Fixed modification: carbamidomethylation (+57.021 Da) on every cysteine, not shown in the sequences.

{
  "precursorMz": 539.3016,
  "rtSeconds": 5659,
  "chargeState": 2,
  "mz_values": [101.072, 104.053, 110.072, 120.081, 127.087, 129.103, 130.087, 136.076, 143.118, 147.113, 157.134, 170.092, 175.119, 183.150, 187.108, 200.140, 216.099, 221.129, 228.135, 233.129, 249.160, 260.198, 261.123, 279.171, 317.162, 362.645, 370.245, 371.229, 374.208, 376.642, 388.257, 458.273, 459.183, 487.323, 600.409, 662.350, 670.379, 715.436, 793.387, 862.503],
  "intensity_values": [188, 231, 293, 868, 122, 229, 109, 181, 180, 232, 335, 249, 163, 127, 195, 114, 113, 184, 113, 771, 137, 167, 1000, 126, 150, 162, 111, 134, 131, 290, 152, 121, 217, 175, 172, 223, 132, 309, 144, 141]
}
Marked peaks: 147.11 y1 +K; 260.20 y2 +L; 388.26 y3 +Q; 487.32 y4 +V; 600.41 y5 +L; 715.44 y6 +D; 862.50 y7 +F; 216.10 b3 +GGT; 129.10 y1-H2O; 130.09 y1-NH3; 370.25 y3-H2O; 371.23 y3-NH3; 101.07 imm(Q); 120.08 imm(F)
First choice: GGTFDLVQLK
Confidence in the match: very strong, 99%
Formula: C49H80N12O15 | Share of listed intensity explained: 34% | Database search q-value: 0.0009 | Organism: Homo sapiens | Observed mass: 1076.589 Da | Cleavage: one end was not made by the enzyme

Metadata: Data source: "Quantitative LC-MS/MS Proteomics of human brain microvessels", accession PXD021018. The sample under study is from Homo sapiens. Label-free quantitative proteomics of microvessels isolated from human brain samples to measure drug-metabolizing enzymes, transporters and other proteins for use in physiologically based pharmacokinetic models. The samples are individual donor brains. Conditions of this sample: material: brain microvessels; extract: tryptic peptides (FASP). The protein sample was treated with trypsin for digestion. Precursors were fragmented using HCD; instrument: Q Exactive HF.